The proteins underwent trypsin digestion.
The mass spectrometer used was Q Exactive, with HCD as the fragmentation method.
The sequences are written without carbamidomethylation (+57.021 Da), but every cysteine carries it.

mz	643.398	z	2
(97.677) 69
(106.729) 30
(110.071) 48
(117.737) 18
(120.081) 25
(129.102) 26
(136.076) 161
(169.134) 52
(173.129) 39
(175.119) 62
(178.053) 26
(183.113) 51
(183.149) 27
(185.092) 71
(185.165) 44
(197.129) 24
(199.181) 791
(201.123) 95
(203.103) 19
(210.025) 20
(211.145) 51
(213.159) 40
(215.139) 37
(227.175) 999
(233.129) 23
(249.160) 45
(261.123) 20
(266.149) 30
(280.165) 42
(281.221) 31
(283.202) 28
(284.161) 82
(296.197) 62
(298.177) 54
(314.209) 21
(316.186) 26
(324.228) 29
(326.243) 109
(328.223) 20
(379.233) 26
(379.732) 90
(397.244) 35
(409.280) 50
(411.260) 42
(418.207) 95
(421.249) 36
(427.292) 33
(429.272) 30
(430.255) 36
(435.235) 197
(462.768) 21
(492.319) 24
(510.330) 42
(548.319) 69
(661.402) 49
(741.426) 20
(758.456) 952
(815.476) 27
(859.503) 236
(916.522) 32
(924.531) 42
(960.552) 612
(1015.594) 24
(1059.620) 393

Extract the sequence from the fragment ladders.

Precursor m/z = 643.398, charge = 2+, neutral mass = 1284.781 Da.

Here is the y series, read from the C-terminus and starting from water plus a proton (19.018):
y1 175.119: +156.101 = R
y3 435.235: +260.116 = a gap (could be L/I + M(+15.99), or P + Y, in either order)
y4 548.319: +113.084 = L/I
y5 661.402: +113.083 = L/I
y6 758.456: +97.054 = P
y7 859.503: +101.047 = T
y8 960.552: +101.049 = T
y9 1059.620: +99.068 = V
Spacing between the final y ion and MH+: 226.17 = maybe L/I + L/I

Reading from the N-terminal end, the b series starts at a proton (1.007):
b2 227.175: +226.168 = maybe L/I + L/I
b3 326.243: +99.068 = V
b4 427.292: +101.049 = T

Together the steps give [gap 226.168]VTTPLL[gap 260.116]R, with each open stretch written as its mass. Each L may be isoleucine.

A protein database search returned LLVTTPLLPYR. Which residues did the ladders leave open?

226.168 Da is LL, whose residues add up to 226.168.
260.116 Da is PY, whose residues add up to 260.116.
The peptide's calculated mass is 1284.781 Da.

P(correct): 99%
Annotation:
b2	227.175
y6	758.456
a2	199.181
y8	960.552
y9	1059.620
y7	859.503
y3	435.235
Y immonium	136.076
b3	326.243
y3-NH3	418.207
int(VT)	201.123
y6++	379.732
int(TT-H2O)	185.092
y4	548.319
int(LVT-H2O)	296.197
y1	175.119
int(VT-H2O)	183.113
int(PL)	211.145
b4-H2O	409.280
y5	661.402
int(LV-CO)	185.165
b5-H2O	510.330
int(LV)	213.159
int(VT-CO)	173.129
y7-H2O++	421.249
y7++	430.255
b4	427.292
int(PLL)	324.228
int(PL-CO)	183.149
int(PY-CO)	233.129
int(LVT)	314.209
int(PY)	261.123
y6-NH3	741.426
int(TT)	203.103